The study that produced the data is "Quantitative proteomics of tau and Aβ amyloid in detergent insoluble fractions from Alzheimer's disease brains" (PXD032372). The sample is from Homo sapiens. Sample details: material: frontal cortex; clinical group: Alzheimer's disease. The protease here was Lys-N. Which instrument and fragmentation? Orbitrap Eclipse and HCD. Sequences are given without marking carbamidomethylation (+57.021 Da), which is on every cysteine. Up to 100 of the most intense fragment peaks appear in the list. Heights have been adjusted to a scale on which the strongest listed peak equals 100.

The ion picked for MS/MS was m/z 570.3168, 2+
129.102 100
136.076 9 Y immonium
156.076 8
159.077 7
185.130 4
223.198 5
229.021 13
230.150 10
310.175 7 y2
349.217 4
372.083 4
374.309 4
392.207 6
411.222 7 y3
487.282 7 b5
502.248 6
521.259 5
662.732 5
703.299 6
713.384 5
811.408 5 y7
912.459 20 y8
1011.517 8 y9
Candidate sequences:
* KVTGTLETKY	0.99
PTMs: none; Molecular formula: C51H86N12O17; Precursor error: -3.8 ppm; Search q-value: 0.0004